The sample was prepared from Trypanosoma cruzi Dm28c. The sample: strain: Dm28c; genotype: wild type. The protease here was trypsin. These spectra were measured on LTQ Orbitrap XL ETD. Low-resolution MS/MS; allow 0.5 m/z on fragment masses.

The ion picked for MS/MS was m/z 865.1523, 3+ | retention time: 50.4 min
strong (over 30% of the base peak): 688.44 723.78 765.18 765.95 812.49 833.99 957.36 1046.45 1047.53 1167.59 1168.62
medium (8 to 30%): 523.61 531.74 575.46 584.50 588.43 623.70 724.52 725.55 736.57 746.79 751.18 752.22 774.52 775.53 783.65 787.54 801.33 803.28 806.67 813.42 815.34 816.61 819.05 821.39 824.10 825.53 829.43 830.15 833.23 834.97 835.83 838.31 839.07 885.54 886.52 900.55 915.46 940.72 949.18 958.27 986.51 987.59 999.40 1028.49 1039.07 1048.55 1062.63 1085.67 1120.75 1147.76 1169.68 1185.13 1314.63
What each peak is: y8 (885.54), y9 (999.40), y11 (1167.59), y20(2+) (1062.63), y22(2+) (1147.76), b10 (986.51), b11 (1085.67), b21(2+) (1046.45), y8 isotope (886.52), y11 isotope (1168.62)
Proposed peptide: VTVVAGKDSEVVELPANPTLADLKK, probability 0.90
Elemental formula: C115H197N29O38
Theoretical neutral mass: 2592.4374 Da
Matched intensity: 22%
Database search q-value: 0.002
Neutral mass: 2592.435 Da